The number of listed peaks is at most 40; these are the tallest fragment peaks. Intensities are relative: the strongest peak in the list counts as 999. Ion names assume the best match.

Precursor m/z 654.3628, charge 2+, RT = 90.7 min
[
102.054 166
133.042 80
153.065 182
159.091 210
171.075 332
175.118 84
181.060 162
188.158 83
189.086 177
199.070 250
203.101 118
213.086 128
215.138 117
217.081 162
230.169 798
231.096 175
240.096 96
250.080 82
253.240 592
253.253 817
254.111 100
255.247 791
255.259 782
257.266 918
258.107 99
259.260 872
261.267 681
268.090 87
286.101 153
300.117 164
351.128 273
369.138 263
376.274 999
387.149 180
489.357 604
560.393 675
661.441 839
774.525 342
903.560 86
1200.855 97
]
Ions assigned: 102.054 -> a1, 189.086 -> a2, 199.070 -> b2-H2O, 217.081 -> b2, 230.169 -> tag ion, 286.101 -> b3-H2O, 376.274 -> y1, 387.149 -> b4-H2O, 489.357 -> y2, 560.393 -> y3, 661.441 -> y4, 774.525 -> y5, 903.560 -> y6
Potential peptides:
#1 ESSTELTALK(tmt) (99%)
Modifications: a TMT 6/10/11-plex tag on K10; Mass error: -5.5 ppm; Bond coverage: 7 of 9; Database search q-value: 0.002; Source protein: UDP-glucose:glycoprotein glucosyltransferase (MGAL_10B055210, A0A8B6CDP2); Residues: 294-303; Residues whose order the peaks leave open: E1-S2, S3-T4

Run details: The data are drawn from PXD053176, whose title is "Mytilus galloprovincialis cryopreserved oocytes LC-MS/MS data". Species: Mytilus galloprovincialis. Proteolysis was carried out with trypsin. Spectra from LTQ Orbitrap Elite.